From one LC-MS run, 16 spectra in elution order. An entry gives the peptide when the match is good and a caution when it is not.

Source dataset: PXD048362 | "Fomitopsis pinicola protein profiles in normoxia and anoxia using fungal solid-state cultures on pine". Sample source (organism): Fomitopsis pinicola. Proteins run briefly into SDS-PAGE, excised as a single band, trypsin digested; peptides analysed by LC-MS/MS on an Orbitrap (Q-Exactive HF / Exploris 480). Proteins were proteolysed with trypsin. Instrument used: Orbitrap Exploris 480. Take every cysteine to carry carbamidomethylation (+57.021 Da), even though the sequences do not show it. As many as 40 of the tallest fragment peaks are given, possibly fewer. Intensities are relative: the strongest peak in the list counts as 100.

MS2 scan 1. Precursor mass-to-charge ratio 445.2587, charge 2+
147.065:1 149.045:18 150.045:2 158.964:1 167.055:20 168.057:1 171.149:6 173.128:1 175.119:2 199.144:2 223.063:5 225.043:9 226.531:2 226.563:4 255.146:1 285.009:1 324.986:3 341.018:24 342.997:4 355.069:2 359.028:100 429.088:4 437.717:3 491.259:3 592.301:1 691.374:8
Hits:
* VVSISGTAR: fairly high
Order not fixed by the main ion series: S3-I4, S5-A8
What each peak is:
- 691.374: y7
- 171.149: a2
- 491.259: y5
- 175.119: y1
- 199.144: b2

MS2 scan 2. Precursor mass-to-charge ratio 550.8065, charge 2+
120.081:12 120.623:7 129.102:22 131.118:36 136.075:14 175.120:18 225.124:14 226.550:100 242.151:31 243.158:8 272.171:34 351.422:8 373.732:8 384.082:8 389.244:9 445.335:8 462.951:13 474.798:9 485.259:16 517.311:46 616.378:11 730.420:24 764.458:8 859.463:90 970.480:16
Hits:
* LQENVGALTR: high
Protein: Nucleolar protein 56 (FOMPIDRAFT_1027507, S8G535) | Order not fixed by the main ion series: L1-Q2, G6-A7, L8-T9
What each peak is:
- 859.463: y8
- 517.311: y5
- 242.151: b2
- 730.420: y7
- 175.120: y1
- 970.480: y9-NH3
- 485.259: y9-H2O++
- 225.124: b2-NH3
- 616.378: y6
- 389.244: y3

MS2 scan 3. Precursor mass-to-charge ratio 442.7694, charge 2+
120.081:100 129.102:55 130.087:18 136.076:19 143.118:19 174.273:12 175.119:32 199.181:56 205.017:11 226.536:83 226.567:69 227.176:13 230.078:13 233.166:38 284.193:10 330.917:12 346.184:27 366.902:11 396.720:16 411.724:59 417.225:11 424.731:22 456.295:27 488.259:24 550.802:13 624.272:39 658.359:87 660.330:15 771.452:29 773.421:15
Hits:
* ILGIANQR: high
Order not fixed by the main ion series: N6-Q7
What each peak is:
- 658.359: y6
- 199.181: a2
- 175.119: y1
- 771.452: y7
- 488.259: y4
- 227.176: b2
- 417.225: y3
- 284.193: b3

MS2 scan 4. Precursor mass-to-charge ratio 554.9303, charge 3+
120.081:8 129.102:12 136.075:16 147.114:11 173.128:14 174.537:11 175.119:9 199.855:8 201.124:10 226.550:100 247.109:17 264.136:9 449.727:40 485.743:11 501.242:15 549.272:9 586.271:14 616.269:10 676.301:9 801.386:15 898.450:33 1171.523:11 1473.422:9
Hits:
* QYSLSDAPGKDYYR: fairly high
Order not fixed by the main ion series: Q1-L4, S5-A7, G9-K10
What each peak is:
- 449.727: y7++
- 898.450: y7
- 136.075: Imm-Y
- 801.386: y6
- 501.242: y3
- 173.128: SL-CO internal
- 586.271: y10++
- 1171.523: y10
- 201.124: SL internal
- 616.269: y4
- 264.136: a2
- 175.119: y1
- 676.301: b6-H2O

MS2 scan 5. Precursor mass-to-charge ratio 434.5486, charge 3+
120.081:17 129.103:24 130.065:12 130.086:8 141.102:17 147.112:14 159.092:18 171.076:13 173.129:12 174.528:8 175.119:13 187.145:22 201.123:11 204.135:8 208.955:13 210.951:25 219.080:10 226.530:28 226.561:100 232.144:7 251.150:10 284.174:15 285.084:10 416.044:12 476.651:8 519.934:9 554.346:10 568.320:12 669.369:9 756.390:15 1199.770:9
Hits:
* IWDMSTGNLHK: high
Order not fixed by the main ion series: I1-M4, G7-L9
What each peak is:
- 129.103: y1-H2O
- 159.092: Imm-W
- 284.174: y2
- 756.390: y7
- 147.112: y1
- 568.320: y5
- 669.369: y6
- 130.086: y1-NH3

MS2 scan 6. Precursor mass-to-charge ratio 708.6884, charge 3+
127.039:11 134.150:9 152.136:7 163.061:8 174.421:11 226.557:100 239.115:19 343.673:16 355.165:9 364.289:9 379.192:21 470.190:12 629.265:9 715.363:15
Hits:
* THPNVHAVFFTSAPAADDVK: low
What each peak is:
- 379.192: b7++
- 239.115: b2
- 343.673: b6++
- 715.363: y7
- 470.190: PAADD internal

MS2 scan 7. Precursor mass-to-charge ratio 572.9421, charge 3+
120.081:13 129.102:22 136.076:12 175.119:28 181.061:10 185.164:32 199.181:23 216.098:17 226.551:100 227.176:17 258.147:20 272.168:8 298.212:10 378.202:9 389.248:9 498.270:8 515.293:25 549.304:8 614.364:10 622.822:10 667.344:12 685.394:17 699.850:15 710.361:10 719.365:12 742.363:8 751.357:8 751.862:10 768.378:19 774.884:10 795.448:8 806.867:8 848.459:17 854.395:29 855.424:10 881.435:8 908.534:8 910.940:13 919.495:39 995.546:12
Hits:
* SQEEM[Oxidation]TSLKDYITR: high
Protein: Histidine kinase/HSP90-like ATPase domain-containing protein (FOMPIDRAFT_1109676, S8EQ62) | Order not fixed by the main ion series: S1-Q2, E3-T6, D10-Y11, I12-T13
What each peak is:
- 175.119: y1
- 216.098: b2
- 136.076: Imm-Y
- 667.344: y5
- 995.546: y8
- 719.365: y12-CH4SO++
- 751.862: y12++ isotope
- 389.248: y3
- 751.357: y12++
- 806.867: y13-NH3++
- 742.363: y12-H2O++
- 795.448: y6
- 908.534: y7

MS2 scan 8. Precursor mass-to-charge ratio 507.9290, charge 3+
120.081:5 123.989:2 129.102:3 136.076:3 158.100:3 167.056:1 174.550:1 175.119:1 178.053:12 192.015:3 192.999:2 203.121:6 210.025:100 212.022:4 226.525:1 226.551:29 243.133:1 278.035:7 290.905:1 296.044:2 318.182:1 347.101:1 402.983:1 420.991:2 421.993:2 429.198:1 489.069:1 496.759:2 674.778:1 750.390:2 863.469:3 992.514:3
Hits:
* MVDALELDKANFR: fairly high
Protein: Nonmuscle myosin heavy chain b (DAEQUDRAFT_732373, A0A165LNU6) | Order not fixed by the main ion series: M1-L5, K9-F12
What each peak is:
- 203.121: a2
- 120.081: Imm-F
- 992.514: y8
- 863.469: y7
- 750.390: y6
- 496.759: y8++
- 318.182: y5++
- 175.119: y1

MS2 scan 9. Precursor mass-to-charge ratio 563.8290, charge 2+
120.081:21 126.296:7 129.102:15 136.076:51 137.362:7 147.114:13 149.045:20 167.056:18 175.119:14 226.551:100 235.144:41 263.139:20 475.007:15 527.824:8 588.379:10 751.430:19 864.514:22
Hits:
* VYIYGTALVK: fairly high
Protein: Cyanamide hydratase (DAEQUDRAFT_721564, A0A165TIY3) | Order not fixed by the main ion series: V1-Y2, G5-V9
What each peak is:
- 136.076: Imm-Y
- 235.144: a2
- 864.514: y8
- 263.139: b2
- 751.430: y7
- 129.102: y1-H2O
- 147.114: y1
- 588.379: y6

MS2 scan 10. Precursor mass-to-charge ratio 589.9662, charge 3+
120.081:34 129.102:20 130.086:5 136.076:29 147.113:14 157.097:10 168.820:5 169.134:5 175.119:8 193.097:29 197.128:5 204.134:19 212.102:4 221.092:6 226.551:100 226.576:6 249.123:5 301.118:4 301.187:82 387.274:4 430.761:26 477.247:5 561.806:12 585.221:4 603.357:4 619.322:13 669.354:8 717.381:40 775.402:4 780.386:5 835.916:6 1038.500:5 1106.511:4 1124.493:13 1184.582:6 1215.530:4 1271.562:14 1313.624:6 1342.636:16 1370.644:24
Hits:
* GYNPVDFDTRPLFAR: high
Protein: YTH domain-containing protein (FOMPIDRAFT_1115044, S8ELC0) | Order not fixed by the main ion series: G1-Y2, P4-V5, F7-D8, T9-R10, P11-A14
What each peak is:
- 717.381: y12++
- 120.081: Imm-F
- 193.097: a2
- 136.076: Imm-Y
- 430.761: y7++
- 619.322: y10++
- 561.806: y9++
- 175.119: y1
- 221.092: b2
- 603.357: y5

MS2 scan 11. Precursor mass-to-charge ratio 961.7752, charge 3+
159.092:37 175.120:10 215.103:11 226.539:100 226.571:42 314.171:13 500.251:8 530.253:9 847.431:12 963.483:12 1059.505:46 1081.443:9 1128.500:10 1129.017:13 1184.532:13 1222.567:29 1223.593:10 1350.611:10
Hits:
* VDVWQADGDGIYDVQYPDSKEVNDR: fairly high
Order not fixed by the main ion series: V1-D2, A6-V14, P17-D18, S19-D24
What each peak is:
- 1059.505: y9
- 159.092: Imm-W
- 1222.567: y10
- 314.171: b3
- 847.431: y7
- 215.103: b2
- 1128.500: y20++
- 1350.611: y11
- 175.120: y1
- 530.253: y9++
- 500.251: b4

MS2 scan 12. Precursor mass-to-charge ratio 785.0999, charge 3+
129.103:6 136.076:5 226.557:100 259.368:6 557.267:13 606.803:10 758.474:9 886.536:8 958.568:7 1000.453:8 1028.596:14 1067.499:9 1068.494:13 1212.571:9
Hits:
* ISGQDVRDQNVLAAQTIANIVK: low
What each peak is:
- 1028.596: y10
- 557.267: b10++
- 606.803: b11++
- 758.474: y7
- 886.536: y8
- 129.103: y1-H2O

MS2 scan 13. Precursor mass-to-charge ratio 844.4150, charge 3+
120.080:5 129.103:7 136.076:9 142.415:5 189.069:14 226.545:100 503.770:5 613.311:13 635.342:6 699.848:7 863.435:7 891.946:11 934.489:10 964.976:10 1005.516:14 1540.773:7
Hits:
* GMVTDVFKLEDYQAALDKMNSR: fairly high
Order not fixed by the main ion series: G1-M2, V3-V6, F7-Y12, L16-R22
What each peak is:
- 1005.516: y9
- 189.069: b2
- 934.489: y8
- 964.976: y16++
- 136.076: Imm-Y
- 699.848: b12++
- 863.435: y7
- 120.080: Imm-F

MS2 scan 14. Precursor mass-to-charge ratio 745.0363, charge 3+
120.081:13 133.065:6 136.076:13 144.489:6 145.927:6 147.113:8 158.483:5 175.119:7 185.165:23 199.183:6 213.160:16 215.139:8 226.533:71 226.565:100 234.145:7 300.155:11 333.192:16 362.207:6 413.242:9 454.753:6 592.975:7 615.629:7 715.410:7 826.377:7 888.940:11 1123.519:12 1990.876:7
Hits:
* VLEDPTGVLWHNFVNYDSK: fairly high
Order not fixed by the main ion series: V1-L2, E3-D4, P5-W10, H11-D17
What each peak is:
- 185.165: a2
- 213.160: b2
- 120.081: Imm-F
- 136.076: Imm-Y
- 1123.519: y9
- 888.940: y15++
- 147.113: y1
- 234.145: y2

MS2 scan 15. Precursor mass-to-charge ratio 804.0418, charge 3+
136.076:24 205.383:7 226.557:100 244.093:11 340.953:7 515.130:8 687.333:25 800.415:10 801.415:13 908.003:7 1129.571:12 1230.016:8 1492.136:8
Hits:
* QDYGSADLGTCLESLIGGNHFR: low
What each peak is:
- 687.333: y6
- 136.076: Imm-Y
- 1129.571: y10
- 244.093: b2
- 800.415: y7

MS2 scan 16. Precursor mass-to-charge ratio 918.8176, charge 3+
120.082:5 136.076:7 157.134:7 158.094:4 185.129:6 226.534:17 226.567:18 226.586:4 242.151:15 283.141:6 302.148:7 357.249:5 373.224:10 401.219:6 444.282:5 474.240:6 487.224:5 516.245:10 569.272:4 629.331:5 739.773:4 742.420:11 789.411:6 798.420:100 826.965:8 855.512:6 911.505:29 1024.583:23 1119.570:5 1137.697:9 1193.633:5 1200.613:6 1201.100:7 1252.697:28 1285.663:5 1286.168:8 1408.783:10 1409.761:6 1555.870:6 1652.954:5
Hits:
* ALGLYANIRPCNFASDSLLAYSPLK: fairly high
Protein: 3-isopropylmalate dehydrogenase (FOMPIDRAFT_1025558, S8FBQ9) | Order not fixed by the main ion series: A1-L2, Y5-A14, S15-Y21, P23-K25
What each peak is:
- 242.151: b3
- 1286.168: y23++ isotope
- 136.076: Imm-Y
- 157.134: a2
- 185.129: b2
- 1200.613: y21++
- 357.249: y3
- 1193.633: y11
- 120.082: Imm-F
- 444.282: y4
- 1285.663: y23++
Another precursor seems to contribute: NAPFGVDLLIPQVGGNAR, 2+, precursor 919.50. Ions: b3 283.141, y5 474.240, y8 798.420, y9 911.505, y12 1252.697, y15 1555.870